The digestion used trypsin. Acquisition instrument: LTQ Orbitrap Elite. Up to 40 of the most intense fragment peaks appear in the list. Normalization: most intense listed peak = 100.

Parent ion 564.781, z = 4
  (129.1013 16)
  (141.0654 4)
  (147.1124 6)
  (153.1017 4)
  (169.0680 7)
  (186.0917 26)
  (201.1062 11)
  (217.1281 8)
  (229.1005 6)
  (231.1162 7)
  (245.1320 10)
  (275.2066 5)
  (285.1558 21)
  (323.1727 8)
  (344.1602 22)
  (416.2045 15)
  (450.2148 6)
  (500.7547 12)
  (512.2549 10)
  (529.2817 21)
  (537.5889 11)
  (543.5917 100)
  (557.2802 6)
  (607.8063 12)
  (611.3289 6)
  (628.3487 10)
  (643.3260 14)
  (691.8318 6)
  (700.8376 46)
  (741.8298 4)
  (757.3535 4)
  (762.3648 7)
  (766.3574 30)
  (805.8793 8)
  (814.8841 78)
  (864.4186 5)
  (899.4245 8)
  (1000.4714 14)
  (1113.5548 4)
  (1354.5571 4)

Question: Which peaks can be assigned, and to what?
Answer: [(147.1124, "y1 +K"), (275.2066, "y2 +K"), (762.3648, "y7"), (899.4245, "y8 +H"), (450.2148, "y8^2"), (1000.4714, "y9 +T"), (1113.5548, "y10 +I"), (557.2802, "y10^2"), (607.8063, "y11^2 +T"), (643.3260, "y12^2 +A"), (700.8376, "y13^2 +D"), (766.3574, "y14^2 +M"), (814.8841, "y15^2 +P"), (543.5917, "y15^3"), (864.4186, "y16^2 +V"), (285.1558, "b3 +ANV"), (529.2817, "b5 +ML"), (628.3487, "b6 +V"), (129.1013, "y1-H2O"), (691.8318, "y13-H2O^2"), (757.3535, "y14-H2O^2"), (805.8793, "y15-H2O^2"), (512.2549, "b5-NH3"), (611.3289, "b6-NH3"), (201.1062, "int. PM-CO"), (229.1005, "int. PM"), (231.1162, "int. VM"), (245.1320, "int. ML")]

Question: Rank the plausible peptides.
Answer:
#1 ANVMLVPMDATITHDDDAAKK [confident]

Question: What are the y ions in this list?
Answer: y1, y2, y7, y8, y9, y10, y11, y12, y13, y14, y15 and y16.

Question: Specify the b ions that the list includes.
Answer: b3, b5 and b6.

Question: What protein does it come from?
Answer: SCP domain-containing protein (HPBE_LOCUS2941, A0A183F9U8), residues 107 to 127.

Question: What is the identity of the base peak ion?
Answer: Peak at m/z 543.5917, assigned y15^3: the last 15 residues (PMDATITHDDDAAKK), charge 3+.